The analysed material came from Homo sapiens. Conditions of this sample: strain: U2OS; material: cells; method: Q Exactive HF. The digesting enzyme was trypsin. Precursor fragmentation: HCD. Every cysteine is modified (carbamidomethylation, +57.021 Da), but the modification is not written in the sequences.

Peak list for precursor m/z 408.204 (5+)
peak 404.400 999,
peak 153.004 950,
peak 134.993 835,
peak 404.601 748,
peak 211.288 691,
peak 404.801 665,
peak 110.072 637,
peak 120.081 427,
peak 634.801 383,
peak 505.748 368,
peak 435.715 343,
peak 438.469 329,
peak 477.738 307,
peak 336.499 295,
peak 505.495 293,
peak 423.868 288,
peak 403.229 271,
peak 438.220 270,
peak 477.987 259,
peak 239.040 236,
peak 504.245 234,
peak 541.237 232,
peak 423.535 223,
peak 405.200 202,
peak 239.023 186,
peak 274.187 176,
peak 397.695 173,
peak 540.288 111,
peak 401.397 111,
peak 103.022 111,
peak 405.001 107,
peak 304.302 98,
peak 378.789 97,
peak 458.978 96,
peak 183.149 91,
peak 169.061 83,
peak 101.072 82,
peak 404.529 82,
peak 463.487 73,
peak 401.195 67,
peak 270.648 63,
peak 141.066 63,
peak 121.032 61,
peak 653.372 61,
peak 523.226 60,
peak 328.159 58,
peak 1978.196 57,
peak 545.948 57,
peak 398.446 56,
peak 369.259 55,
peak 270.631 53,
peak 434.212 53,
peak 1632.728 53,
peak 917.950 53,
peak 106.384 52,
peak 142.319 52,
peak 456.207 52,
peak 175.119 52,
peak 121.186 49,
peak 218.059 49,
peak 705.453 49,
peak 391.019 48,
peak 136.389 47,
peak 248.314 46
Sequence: QGTDRPLGGFHGCIHEVR isolated at M+1
Conf.: strong, 85%
Modifications: only the fixed ones
Calculated mass: 2034.9806 Da
Share of listed intensity explained: 51%
Bonds covered: 10 of 17
Protein: Slit homolog 3 protein (SLIT3, O75094)
Protein positions: 1293-1310
Observed mass: 2035.984 Da (M+1 peak)
Annotated peaks: 175.119 -> y1 | 274.187 -> y2 | 403.229 -> y3 | 540.288 -> y4 | 270.648 -> y4^2+ | 653.372 -> y5 | 435.715 -> y7^2+ | 504.245 -> y8^2+ | 336.499 -> y8^3+ | 404.529 -> y10^3+ | 634.801 -> y11^2+ | 423.535 -> y11^3+ | 328.159 -> b6^2+ | 169.061 -> b2-NH3 | 541.237 -> b5-NH3 | 270.631 -> b5-H2O^2+ | 101.072 -> a1 | 404.400 -> prec-H2O^5+ | 404.601 -> prec-NH3^5+ | 218.059 -> int(GC) | 110.072 -> imm(H) | 120.081 -> imm(F) | 404.801 -> prec-NH3^5+ isotope | 405.001 -> prec-NH3^5+ 2nd isotope | 405.200 -> prec-NH3^5+ 3rd isotope | 423.868 -> y11^3+ isotope